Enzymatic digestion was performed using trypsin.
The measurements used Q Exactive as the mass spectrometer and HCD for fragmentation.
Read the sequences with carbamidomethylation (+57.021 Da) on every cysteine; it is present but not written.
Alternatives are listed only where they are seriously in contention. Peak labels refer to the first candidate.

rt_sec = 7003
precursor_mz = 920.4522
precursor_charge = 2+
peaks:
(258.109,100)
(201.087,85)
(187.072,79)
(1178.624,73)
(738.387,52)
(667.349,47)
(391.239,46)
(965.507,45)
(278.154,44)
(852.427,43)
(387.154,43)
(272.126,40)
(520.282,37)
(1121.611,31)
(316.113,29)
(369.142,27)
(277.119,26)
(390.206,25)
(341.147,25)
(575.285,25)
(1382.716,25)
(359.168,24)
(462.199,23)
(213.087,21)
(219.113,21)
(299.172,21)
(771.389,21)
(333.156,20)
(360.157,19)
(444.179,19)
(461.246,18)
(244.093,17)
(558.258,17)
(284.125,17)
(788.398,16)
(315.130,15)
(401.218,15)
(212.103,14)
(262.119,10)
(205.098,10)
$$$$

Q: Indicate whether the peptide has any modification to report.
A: No, nothing to report.

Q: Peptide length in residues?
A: Length: 18 residues.

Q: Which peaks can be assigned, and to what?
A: 187.072 (b(2)); 201.087 (int. AE); 205.098 (int. GF); 219.113 (int. AF); 258.109 (b(3)); 262.119 (int. GFG); 272.126 (int. AEA); 277.119 (int. FE); 278.154 (y(2)); 299.172 (int. LNA); 316.113 (int. DAE); 333.156 (int. NAF); 369.142 (b(4)-18); 387.154 (b(4)); 390.206 (int. FEL); 391.239 (y(3)); 462.199 (int. NAFE); 520.282 (y(4)); 667.349 (y(5)); 738.387 (y(6)); 852.427 (y(7)); 965.507 (y(8)); 1121.611 (y(10)); 1178.624 (y(11)); 1382.716 (y(13))

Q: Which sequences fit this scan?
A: ADAEAGFGGVLNAFELMK
Probability: 99%

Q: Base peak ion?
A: m/z 258.109 = b(3); the first 3 residues (ADA), charge 1+.

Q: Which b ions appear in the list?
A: b2, b3 and b4.

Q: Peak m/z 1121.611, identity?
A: m/z 1121.611 represents y(10), namely the last 10 residues (GVLNAFELMK), charge 1+.

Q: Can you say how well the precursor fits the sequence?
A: Computed m/z 920.4509, giving +1.4 ppm error.